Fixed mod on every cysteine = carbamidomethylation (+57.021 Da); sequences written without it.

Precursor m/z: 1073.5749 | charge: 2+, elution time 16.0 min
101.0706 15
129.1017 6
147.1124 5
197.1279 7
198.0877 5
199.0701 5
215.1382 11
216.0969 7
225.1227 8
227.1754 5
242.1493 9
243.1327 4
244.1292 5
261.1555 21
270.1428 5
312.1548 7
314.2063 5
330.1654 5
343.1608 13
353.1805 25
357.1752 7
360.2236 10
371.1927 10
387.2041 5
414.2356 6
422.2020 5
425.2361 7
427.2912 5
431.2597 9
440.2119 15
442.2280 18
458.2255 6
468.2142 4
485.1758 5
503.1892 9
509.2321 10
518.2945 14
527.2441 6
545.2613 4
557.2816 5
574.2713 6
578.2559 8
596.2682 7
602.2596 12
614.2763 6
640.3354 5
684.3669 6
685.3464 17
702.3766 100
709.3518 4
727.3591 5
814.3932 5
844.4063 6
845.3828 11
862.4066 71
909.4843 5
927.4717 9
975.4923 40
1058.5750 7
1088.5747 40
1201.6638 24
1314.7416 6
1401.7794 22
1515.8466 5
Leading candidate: ELQSSSLSLLLLCPSSAVNK, high
PTMs: only the fixed ones
Precursor error: +0.1 ppm
Intensity explained: 83%
Backbone bonds with an ion: 16 of 19
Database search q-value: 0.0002
Precursor neutral mass: 2145.135 Da
Order taken from the database: E1-L2, S6-L7, P14-S15
Annotation: 147.1124: y1, 261.1555: y2, 360.2236: y3, 431.2597: y4, 518.2945: y5, 702.3766: y7, 862.4066: y8, 975.4923: y9, 1088.5747: y10, 1201.6638: y11, 1314.7416: y12, 1401.7794: y13, 243.1327: b2, 371.1927: b3, 458.2255: b4, 545.2613: b5, 1058.5750: b10, 129.1017: y1-18, 244.1292: y2-17, 414.2356: y4-17, 684.3669: y7-18, 685.3464: y7-17, 844.4063: y8-18, 845.3828: y8-17, 225.1227: b2-18, 353.1805: b3-18, 440.2119: b4-18, 527.2441: b5-18, 614.2763: b6-18, 727.3591: b7-18, 814.3932: b8-18, 927.4717: b9-18, 215.1382: a2, 198.0877: internal QS-18, 216.0969: internal QS, 227.1754: internal LL, 242.1493: internal LQ, 314.2063: internal LSL, 343.1608: internal PSSA, 387.2041: internal LLC, 427.2912: internal LSLL, 442.2280: internal PSSAV, 101.0706: immonium Q

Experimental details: Proteins were digested with trypsin. The peptides were measured on Orbitrap Fusion Lumos.